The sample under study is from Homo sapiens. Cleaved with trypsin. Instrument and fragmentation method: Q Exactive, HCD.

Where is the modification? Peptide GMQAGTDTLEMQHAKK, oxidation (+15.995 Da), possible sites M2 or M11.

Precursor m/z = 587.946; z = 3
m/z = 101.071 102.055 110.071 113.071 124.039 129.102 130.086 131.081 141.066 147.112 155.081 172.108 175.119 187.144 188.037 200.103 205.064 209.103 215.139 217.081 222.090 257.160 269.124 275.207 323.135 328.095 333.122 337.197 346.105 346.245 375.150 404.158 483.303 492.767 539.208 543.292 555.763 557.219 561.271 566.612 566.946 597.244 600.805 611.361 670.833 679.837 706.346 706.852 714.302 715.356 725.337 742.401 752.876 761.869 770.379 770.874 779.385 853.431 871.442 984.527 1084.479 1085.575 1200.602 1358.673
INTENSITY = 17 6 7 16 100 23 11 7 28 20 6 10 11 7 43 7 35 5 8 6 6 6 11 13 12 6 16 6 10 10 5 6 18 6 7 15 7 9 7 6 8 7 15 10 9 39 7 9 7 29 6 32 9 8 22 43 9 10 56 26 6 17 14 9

The position is M2, as in GM(ox)QAGTDTLEMQHAKK. Checked against b2 at 205.064, y12^2+ at 679.837 and y7 at 871.442: M2 fits, no fit for M11.

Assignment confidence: secure
Peak annotations: y1 = 147.11 | y2 = 275.21 | y3 = 346.25 | y4 = 483.30 | y5 = 611.36 | y6 = 742.40 | y7 = 871.44 | y8 = 984.53 | y8^2+ = 492.77 | y9 = 1085.58 | y9^2+ = 543.29 | y10 = 1200.60 | y10^2+ = 600.81 | y12 = 1358.67 | y12^2+ = 679.84 | y13^2+ = 715.36 | y14^2+ = 779.39 | b2 = 205.06 | b3 = 333.12 | b4 = 404.16 | y1-18 = 129.10 | y1-17 = 130.09 | y7-18 = 853.43 | y12-18^2+ = 670.83 | y13-18^2+ = 706.35 | y14-18^2+ = 770.38 | y14-17^2+ = 770.87 | b2-64 = 141.07 | b3-64 = 269.12 | b8-64 = 714.30 | parent-64^3+ = 566.61 | internal QA-28 = 172.11 | internal TL-28 = 187.14 | internal QA = 200.10 | internal HA = 209.10 | internal TL = 215.14 | internal TD = 217.08 | internal HAK = 337.20 | internal GTDT = 375.15 | immonium Q = 101.07 | immonium E = 102.06 | immonium H = 110.07 | parent-64^3+ M+1 = 566.95 | y13-18^2+ M+1 = 706.85